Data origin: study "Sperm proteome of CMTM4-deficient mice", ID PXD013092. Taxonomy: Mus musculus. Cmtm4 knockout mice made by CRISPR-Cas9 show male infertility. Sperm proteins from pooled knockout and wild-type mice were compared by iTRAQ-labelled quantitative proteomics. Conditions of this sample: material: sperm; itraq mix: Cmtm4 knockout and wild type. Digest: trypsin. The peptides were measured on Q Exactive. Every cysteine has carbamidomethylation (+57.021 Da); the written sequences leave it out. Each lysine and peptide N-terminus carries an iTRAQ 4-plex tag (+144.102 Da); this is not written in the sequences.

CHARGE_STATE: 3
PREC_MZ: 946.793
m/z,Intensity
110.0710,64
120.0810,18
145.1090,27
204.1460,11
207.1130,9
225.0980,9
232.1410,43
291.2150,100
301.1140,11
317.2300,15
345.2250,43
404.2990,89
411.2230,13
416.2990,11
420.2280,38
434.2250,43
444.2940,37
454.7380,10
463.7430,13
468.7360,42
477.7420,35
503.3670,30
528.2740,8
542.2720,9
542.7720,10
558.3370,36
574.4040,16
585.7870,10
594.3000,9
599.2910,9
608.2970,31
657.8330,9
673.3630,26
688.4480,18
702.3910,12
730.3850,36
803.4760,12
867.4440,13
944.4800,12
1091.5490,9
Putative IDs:
#1 SIVNN[Deamidated]GHSFNVEFDDSQDNAVLK | 0.99
Modified residues: deamidation on N5; Bonds covered: 16 of 22; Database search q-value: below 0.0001; Neutral mass: 2837.357 Da; Order taken from the database: F9-N10, E12-Q17
Annotated peaks: 291.22 = y1; 404.30 = y2; 503.37 = y3; 574.40 = y4; 688.45 = y5; 803.48 = y6; 232.14 = b1; 345.23 = b2; 444.29 = b3; 558.34 = b4; 673.36 = b5; 730.39 = b6; 867.44 = b7; 434.23 = b7(2+); 477.74 = b8(2+); 608.30 = b10(2+); 657.83 = b11(2+); 468.74 = b8-H2O(2+); 542.27 = b9-H2O(2+); 599.29 = b10-H2O(2+); 204.15 = a1; 317.23 = a2; 416.30 = a3; 702.39 = a6; 225.10 = int(HS); 301.11 = int(DNA); 110.07 = Imm-H; 120.08 = Imm-F; 145.11 = tag ion; 542.77 = b9-H2O(2+) isotope